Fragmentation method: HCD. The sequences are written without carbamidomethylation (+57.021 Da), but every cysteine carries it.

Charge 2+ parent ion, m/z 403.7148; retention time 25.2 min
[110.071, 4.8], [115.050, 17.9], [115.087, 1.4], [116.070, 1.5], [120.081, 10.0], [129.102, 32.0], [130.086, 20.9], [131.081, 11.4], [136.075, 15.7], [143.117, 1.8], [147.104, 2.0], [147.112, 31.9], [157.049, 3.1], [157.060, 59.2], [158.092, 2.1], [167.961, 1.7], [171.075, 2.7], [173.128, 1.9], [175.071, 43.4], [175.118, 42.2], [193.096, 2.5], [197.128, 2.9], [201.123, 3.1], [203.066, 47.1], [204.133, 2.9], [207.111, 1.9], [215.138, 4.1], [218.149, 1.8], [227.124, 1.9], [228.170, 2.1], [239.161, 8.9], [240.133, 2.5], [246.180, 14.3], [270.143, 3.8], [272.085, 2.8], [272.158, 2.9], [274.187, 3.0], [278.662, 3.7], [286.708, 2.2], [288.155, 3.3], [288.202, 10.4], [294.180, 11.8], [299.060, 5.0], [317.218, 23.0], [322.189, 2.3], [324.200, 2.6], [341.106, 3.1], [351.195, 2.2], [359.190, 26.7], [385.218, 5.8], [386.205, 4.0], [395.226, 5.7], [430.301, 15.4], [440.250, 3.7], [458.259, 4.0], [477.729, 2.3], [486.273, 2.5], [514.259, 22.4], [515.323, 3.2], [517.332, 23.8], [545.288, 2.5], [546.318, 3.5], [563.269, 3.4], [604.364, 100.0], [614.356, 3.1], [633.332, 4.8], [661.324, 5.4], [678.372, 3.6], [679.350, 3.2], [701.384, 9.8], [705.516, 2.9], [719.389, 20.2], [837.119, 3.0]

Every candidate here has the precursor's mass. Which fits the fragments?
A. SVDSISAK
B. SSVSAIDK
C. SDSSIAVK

Best fit: C
Count of matched b and y ions: 3 for A, 4 for B and 8 for C.

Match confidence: 99%
Fragment matches: 129.10 is y(1)-H2O; 130.09 is y(1)-NH3; 147.11 is y(1); 173.13 is internal SI-CO; 175.07 is a(2); 201.12 is internal SI; 203.07 is b(2); 228.17 is y(2)-H2O; 246.18 is y(2); 270.14 is internal SSI-H2O; 272.09 is b(3)-H2O; 272.16 is internal SIA; 288.16 is internal SSI; 317.22 is y(3); 351.20 is y(7)-H2O^2+; 359.19 is internal SSIA; 430.30 is y(4); 517.33 is y(5); 604.36 is y(6); 701.38 is y(7)-H2O; 719.39 is y(7)